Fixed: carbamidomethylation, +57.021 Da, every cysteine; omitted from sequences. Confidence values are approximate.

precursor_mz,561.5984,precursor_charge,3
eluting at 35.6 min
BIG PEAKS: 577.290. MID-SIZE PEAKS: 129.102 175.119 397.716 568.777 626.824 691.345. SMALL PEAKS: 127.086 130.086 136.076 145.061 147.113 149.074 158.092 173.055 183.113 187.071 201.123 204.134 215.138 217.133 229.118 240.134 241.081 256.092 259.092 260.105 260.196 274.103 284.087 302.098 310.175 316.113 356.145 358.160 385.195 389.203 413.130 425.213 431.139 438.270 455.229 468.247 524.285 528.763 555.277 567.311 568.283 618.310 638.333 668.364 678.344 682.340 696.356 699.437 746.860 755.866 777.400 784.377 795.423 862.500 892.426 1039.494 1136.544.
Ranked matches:
1. N[Deamidated]GEEVPFDNRVSYR (confidence 99%)
Chemical formula: C72H107N21O26
Theoretical neutral mass: 1681.7696 Da
Share of listed intensity explained: 76%
Bond coverage: 11 of 13
Protein match: Titin (TTN, Q8WZ42)
Location: 13696-13709
Taxon: Homo sapiens
Measured neutral mass: 1681.773 Da
Stretches of unproven order: N9-R10, S12-Y13
Identified fragments: 136.076 = imm Y, 145.061 = a2, 158.092 = y1-NH3, 173.055 = b2, 175.119 = y1, 187.071 = int. GE, 201.123 = int. EV-CO, 229.118 = int. EV, 241.081 = int. EE-H2O, 259.092 = int. EE, 274.103 = a3, 284.087 = b3-H2O, 302.098 = b3, 316.113 = int. GEE, 358.160 = int. EEV, 389.203 = y6-NH3(2+), 397.716 = y6(2+), 413.130 = b4-H2O, 425.213 = y3, 431.139 = b4, 455.229 = y7(2+), 524.285 = y4, 528.763 = y8(2+), 568.283 = y9-H2O(2+), 568.777 = y9-NH3(2+), 577.290 = y9(2+), 618.310 = y10-NH3(2+), 626.824 = y10(2+), 682.340 = y11-H2O(2+), 691.345 = y11(2+), 746.860 = y12-H2O(2+), 755.866 = y12(2+), 777.400 = y6-NH3, 784.377 = y13(2+), 892.426 = y7-NH3, 1039.494 = y8-NH3, 1136.544 = y9-NH3

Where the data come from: The sample under study is from Homo sapiens. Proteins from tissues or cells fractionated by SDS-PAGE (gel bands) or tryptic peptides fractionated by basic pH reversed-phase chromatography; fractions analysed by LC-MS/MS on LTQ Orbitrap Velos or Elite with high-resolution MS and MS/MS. The sample: clinical group: histologically normal; time: fetal; material: heart; extract: basic reversed-phase peptide fractionation; method: basic reversed-phase fractionation, LTQ Orbitrap Elite; fraction: 06. The protease used was trypsin. Fragmentation technique: HCD.